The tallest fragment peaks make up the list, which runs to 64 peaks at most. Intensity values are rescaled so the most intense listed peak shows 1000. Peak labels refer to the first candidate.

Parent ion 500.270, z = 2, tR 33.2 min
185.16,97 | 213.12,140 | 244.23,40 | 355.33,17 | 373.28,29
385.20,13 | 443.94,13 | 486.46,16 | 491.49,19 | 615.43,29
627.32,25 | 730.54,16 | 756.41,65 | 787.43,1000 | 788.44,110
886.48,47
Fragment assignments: 185.16: a2; 213.12: b2; 244.23: y2; 373.28: y3; 385.20: b4; 615.43: y5; 627.32: b6; 756.41: b7; 787.43: y7; 788.44: y7 isotope; 886.48: y8
ID: IVGDEIEPK (99%)
Molecular formula: C44H74N10O16
Monoisotopic mass: 998.5284 Da
Explained intensity: 95%
Bonds covered: 5 of 8
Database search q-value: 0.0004
Protein's organism: Bacteroides thetaiotaomicron
Measured neutral mass: 998.525 Da
Stretches of unproven order: G3-D4, E5-I6, P8-K9

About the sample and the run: Source species: Bacteroides thetaiotaomicron. Bacteroides thetaiotaomicron strain 3731 was grown on seaweed-derived carrageenan or galactose as the sole carbon source, in triplicate. Soluble, secreted and membrane proteomes were enriched and analysed by LC-MS/MS to find proteins used in seaweed polysaccharide degradation. Digestion: trypsin. How were the spectra acquired? On LTQ Orbitrap Classic, using CID. The fragment scans are low resolution (about ±0.5 m/z).